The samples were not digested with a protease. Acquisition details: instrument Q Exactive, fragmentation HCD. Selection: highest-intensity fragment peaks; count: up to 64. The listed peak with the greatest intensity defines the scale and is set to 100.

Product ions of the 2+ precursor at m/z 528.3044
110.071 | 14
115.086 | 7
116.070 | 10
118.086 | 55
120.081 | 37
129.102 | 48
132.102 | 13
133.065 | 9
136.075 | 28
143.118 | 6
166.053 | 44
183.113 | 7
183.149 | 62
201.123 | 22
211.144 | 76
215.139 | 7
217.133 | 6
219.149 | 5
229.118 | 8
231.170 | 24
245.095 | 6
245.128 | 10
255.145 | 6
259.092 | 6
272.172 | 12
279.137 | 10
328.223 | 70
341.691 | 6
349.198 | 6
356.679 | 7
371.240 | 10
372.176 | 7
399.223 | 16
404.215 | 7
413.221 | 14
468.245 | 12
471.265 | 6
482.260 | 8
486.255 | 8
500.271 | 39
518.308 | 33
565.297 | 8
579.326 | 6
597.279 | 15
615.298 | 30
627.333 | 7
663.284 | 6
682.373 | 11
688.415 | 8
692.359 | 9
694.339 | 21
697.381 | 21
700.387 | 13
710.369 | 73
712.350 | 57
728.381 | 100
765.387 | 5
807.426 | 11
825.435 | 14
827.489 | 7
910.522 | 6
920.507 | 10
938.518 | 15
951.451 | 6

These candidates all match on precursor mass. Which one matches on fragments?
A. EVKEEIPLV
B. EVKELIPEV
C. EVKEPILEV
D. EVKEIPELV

Candidate A.

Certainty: secure, 99%
Fragment matches: b6 (728.38); b6-H2O (710.37); y3 (328.22); y1 (118.09); int(KEEI) (500.27); b5 (615.30); y2 (231.17); a2 (201.12); b8 (938.52); b7 2+ (413.22); b7 (825.44); a6 (700.39); b4-H2O (468.25); b7-H2O (807.43); b8-H2O (920.51); b2 (229.12); b4 (486.26); int(EEI) (372.18); y7 (827.49); b7-H2O 2+ (404.22); a8 (910.52)